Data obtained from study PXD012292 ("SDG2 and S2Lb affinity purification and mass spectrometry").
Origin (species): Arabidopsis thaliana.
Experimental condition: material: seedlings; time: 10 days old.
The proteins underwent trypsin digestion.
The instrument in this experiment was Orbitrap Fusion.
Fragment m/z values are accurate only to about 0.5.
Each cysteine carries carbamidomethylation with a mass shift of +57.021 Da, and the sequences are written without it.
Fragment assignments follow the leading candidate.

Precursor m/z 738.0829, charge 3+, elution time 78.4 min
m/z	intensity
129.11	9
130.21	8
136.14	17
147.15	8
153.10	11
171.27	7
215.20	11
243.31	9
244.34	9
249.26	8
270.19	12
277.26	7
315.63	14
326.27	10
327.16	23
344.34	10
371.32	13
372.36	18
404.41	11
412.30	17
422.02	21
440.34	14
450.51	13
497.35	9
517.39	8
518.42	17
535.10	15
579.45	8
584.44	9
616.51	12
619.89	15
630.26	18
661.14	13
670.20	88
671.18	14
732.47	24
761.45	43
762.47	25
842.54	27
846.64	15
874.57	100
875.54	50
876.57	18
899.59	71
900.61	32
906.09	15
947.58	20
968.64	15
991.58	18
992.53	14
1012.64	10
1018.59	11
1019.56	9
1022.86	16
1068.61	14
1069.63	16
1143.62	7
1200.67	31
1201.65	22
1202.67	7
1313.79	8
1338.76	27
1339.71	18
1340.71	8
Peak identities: 129.11 (a1 or y1-H2O); 136.14 (imm Y); 147.15 (y1); 404.41 (y4); 422.02 (y8++); 450.51 (y9++); 517.39 (y5); 616.51 (y6); 630.26 (b5-H2O); 670.20 (y14++); 732.47 (parent-H2O+++); 761.45 (b6); 762.47 (b6 isotope); 842.54 (y8); 874.57 (b7); 875.54 (b7 isotope); 899.59 (y9); 900.61 (y9 isotope); 1012.64 (y10); 1069.63 (y11); 1143.62 (b10); 1200.67 (b11); 1201.65 (b11 isotope); 1313.79 (b12); 1338.76 (y14); 1339.71 (y14 isotope)
Best candidate: RYNITLLPGDGIGPEVISVAK, 0.99
Precursor error: +0.2 ppm; Share of listed intensity explained: 60%; Residues whose order the peaks leave open: R1-L6, P8-D10, P14-E15, S18-A20